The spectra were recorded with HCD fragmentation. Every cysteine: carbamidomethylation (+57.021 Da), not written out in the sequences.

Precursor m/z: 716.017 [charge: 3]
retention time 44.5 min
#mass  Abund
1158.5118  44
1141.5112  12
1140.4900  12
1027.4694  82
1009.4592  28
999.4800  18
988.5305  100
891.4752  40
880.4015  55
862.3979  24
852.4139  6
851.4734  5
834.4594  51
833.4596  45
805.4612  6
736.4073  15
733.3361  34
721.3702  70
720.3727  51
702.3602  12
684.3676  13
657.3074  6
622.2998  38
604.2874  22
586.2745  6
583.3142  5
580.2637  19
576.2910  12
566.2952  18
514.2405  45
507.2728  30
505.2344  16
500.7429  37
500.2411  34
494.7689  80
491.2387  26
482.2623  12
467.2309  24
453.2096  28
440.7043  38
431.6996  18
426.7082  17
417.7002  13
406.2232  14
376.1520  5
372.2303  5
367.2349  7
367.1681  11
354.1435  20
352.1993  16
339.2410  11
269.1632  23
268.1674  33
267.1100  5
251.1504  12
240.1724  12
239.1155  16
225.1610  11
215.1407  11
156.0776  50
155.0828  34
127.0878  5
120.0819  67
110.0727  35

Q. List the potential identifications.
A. ELSHHEFFMPGLVDTHIH
Probability: 99%

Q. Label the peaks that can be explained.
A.
ion	m/z
y1	156.0776
y2	269.1632
y3	406.2232
y4	507.2728
y5	622.2998
y6	721.3702
y7	834.4594
y8	891.4752
y9	988.5305
y9++	494.7689
b4	467.2309
b5	604.2874
b6	733.3361
b6++	367.1681
b7	880.4015
b7++	440.7043
b8	1027.4694
b8++	514.2405
b9	1158.5118
y2-H2O	251.1504
b5-H2O	586.2745
b7-H2O	862.3979
b7-H2O++	431.6996
b8-H2O	1009.4592
b8-H2O++	505.2344
a2	215.1407
a5	576.2910
a8	999.4800
internal-PG-CO	127.0878
internal-PG	155.0828
internal-TH	239.1155
internal-HE	267.1100
internal-PGL	268.1674
internal-THI	352.1993
internal-DTH	354.1435
internal-PGLV	367.2349
internal-VDTH	453.2096
internal-PGLVD	482.2623
internal-PGLVDT	583.3142
Imm-H	110.0727
Imm-F	120.0819

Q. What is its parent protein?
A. Guanine deaminase (GDA, Q9Y2T3), residues 67 to 84.

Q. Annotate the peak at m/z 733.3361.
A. m/z 733.3361 is due to b6, that is, the first 6 residues (ELSHHE), charge 1+.

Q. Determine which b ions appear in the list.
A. b4, b5, b6, b7, b8 and b9.

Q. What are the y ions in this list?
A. y1, y2, y3, y4, y5, y6, y7, y8 and y9.